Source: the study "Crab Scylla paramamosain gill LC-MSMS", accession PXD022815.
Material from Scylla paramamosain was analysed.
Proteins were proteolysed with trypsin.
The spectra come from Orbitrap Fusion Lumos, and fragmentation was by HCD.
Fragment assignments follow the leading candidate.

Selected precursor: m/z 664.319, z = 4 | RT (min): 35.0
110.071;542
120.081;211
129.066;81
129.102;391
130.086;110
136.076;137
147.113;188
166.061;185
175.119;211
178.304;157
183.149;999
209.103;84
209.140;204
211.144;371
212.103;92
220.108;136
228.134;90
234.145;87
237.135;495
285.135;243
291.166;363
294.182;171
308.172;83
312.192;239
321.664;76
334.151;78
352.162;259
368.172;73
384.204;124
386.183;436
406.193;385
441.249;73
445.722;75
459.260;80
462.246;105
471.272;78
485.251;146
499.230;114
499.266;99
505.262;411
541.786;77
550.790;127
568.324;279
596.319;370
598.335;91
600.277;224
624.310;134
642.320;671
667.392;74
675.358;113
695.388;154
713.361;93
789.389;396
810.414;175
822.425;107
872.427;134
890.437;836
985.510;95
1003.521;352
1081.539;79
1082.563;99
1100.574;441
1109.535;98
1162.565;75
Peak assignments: y1 +R (175.119) | y3 +WT (462.246) | y5 +NV (675.358) | y6 +F (822.425) | y9 +PNE (1162.565) | b2 +VH (237.135) | b3 +A (308.172) | a2 (209.140) | Imm-H (110.071) | Imm-F (120.081)
Suggested sequence: VHAGGPGLERGEQGM[Oxidation]PNEFNVWTR
Estimated confidence: high, 90%
Mods: oxidation on M15 | Theoretical neutral mass: 2653.2456 Da | Bonds covered: 7 of 23 | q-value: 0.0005 | Precursor neutral mass: 2653.247 Da | Stretches of unproven order: V1-H2, G4-M15, P16-E18, N20-V21, W22-T23
Another precursor seems to contribute: AGVPLTFHVDGSK/2 at m/z 664.35, with b2 (129.066) | y1 (147.113) | b3 (228.134) | y2 (234.145) | y3 (291.166) | y4 (406.193) | y5 (505.262) | y6 (642.320) | y7 (789.389) | y8 (890.437) | y9 (1003.521) | y10 (1100.574)